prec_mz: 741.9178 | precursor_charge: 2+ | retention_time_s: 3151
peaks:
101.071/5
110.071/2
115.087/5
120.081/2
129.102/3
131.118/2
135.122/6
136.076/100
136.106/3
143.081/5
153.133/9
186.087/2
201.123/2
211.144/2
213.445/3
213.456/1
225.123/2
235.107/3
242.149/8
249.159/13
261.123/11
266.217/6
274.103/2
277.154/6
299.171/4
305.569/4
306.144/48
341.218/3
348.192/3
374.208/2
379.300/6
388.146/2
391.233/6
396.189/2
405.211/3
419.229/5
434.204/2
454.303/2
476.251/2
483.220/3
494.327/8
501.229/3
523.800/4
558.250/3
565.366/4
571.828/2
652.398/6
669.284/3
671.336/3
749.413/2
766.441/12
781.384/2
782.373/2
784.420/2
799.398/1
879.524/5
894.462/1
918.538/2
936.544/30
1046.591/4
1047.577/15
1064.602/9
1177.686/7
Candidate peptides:
1. AAYLQGLNSADLLK[Label:13C(6)] (secure, 99%)
Formula: C60[13C]6H109N17O21
Calculated monoisotopic mass: 1481.8185 Da
Cleavages seen: 12 of 13
Protein match: Myosin-2 (Myh2, G3UW82)
Taxon: Mus musculus
Order taken from the database: none
Fragment ions: 101.07 is immonium Q | 115.09 is a2 | 135.12 is y1-H2O | 136.08 is immonium Y | 136.11 is y1-NH3 | 143.08 is b2 | 153.13 is y1 | 186.09 is int QG | 235.11 is int AY | 242.15 is int LQ | 249.16 is int YL-CO | 266.22 is y2 | 274.10 is int SAD | 277.15 is int YL | 299.17 is int LQG | 306.14 is b3 | 348.19 is int AYL | 379.30 is y3 | 388.15 is int NSAD | 391.23 is a4 | 405.21 is int YLQ | 419.23 is b4 | 476.25 is int AYLQ | 494.33 is y4 | 523.80 is y10-H2O^2 | 565.37 is y5 | 652.40 is y6 | 749.41 is y7-NH3 | 766.44 is y7 | 879.52 is y8 | 918.54 is y9-H2O | 936.54 is y9 | 1046.59 is y10-H2O | 1047.58 is y10-NH3 | 1064.60 is y10 | 1177.69 is y11

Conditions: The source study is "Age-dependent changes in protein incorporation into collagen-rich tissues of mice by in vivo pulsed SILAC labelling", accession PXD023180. Derived from Mus musculus. The sample: treatment: pulsed SILAC heavy lysine diet. The proteins were cleaved with trypsin. MS/MS fragmentation: HCD.